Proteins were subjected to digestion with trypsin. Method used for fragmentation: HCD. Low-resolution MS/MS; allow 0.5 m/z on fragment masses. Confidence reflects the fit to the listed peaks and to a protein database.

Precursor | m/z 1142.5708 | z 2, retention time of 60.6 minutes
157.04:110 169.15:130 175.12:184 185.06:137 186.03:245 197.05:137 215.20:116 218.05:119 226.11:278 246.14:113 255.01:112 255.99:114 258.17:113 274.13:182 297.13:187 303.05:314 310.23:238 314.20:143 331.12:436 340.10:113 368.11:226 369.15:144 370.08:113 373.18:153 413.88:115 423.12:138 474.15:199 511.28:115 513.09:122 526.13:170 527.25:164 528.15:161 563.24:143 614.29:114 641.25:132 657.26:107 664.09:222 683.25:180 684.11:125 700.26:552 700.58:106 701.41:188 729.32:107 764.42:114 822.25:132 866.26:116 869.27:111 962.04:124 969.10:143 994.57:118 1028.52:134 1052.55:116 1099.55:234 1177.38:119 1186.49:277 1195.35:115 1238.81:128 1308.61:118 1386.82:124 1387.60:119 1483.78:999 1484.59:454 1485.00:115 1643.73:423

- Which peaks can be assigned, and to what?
  y1-H2O (157.04), y1 (175.12), b3 (226.11), y2-NH3 (255.01), b4 (297.13), a5 (340.10), b5 (368.11), y3 (369.15), b6 (528.15), b7 (641.25), y6-NH3 (683.25), y6 (700.26), y15 2+ (822.25), y18 2+ or y9-H2O (994.57), y10 (1099.55), y11 (1186.49), y13 (1386.82), y14 (1483.78), y14 isotope (1484.59), y15 (1643.73)

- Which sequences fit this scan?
  1. AGPAAC(cam)LC(cam)PSLSSALQPPHPPR | 0.99

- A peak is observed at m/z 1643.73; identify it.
  m/z 1643.73 is y15: the last 15 residues (CPSLSSALQPPHPPR), charge 1+.

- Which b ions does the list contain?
  b3, b4, b5, b6 and b7.